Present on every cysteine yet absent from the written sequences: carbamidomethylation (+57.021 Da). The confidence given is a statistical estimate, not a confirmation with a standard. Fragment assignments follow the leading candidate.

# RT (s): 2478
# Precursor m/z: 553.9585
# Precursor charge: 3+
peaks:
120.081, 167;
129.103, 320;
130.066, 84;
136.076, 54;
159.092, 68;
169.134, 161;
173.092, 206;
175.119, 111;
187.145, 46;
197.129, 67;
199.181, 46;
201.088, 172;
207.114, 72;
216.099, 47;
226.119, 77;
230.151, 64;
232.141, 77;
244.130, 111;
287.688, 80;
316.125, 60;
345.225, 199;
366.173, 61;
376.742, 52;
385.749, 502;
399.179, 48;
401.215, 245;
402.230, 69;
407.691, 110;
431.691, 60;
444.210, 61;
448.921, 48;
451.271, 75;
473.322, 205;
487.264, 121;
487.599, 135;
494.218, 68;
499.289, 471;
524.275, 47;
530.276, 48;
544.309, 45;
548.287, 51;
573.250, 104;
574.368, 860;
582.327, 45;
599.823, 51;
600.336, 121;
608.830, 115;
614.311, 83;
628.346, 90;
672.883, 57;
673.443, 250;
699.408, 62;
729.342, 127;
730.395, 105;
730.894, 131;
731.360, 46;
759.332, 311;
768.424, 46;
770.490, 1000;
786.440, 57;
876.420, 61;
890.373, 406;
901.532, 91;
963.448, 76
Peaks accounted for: y1 = 175.119, y2 = 232.141, y3 = 345.225, y4 = 473.322, y5 = 574.368, y5^2 = 287.688, y6 = 673.443, y7 = 770.490, y7^2 = 385.749, y8 = 901.532, y8^2 = 451.271, y9^2 = 544.309, y10^2 = 608.830, y11^2 = 672.883, y11^3 = 448.921, y12^2 = 730.395, y12^3 = 487.264, y13^3 = 530.276, b2 = 201.088, b4 = 444.210, b5 = 573.250, b6 = 759.332, b7 = 890.373, b8^2 = 494.218, y7-18^2 = 376.742, y10-18^2 = 599.823, a2 = 173.092, p-17^3 = 548.287, internal PV-28 = 169.134, internal PV = 197.129, internal TK = 230.151, internal DK = 244.130, Imm-W = 159.092, y12^3 M+1 = 487.599, y12^2 M+1 = 730.894
Proposed peptides:
1. AEDKEWMPVTKLGR (prob. 0.99)
Molecular formula: C73H118N20O22S | Intensity explained: 68% | Cleavages seen: 13 of 13 | Source protein: Small ribosomal subunit protein uS5 (RPS2, P15880) | Neutral mass: 1658.854 Da | Order taken from the database: none

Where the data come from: Origin (species): Homo sapiens. Digestion was done with trypsin. Peptides were fragmented with HCD.